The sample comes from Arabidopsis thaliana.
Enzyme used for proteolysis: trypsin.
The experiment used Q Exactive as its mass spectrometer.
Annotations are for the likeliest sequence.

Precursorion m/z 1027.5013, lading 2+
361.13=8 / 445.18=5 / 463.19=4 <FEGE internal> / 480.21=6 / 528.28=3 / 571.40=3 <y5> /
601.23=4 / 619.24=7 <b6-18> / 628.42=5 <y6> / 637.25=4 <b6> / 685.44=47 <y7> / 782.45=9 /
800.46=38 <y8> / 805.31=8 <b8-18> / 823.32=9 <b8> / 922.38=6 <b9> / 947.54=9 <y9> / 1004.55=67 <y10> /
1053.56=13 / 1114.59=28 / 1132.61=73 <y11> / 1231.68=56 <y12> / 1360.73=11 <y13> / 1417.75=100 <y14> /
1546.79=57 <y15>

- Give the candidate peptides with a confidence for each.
  * SGDTFEGEVQGFN[Deamidated]GGGLLIR - 99%

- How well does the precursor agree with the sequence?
  Compared with the calculated m/z (1027.4949), the error amounts to +6.2 ppm.

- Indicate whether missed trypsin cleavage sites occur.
  Missed cleavages: none.

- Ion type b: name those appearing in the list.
  b6, b8 and b9.

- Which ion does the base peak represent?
  At m/z 1417.75 the ion is y14, which denotes the last 14 residues (GEVQGFNGGGLLIR), charge 1+.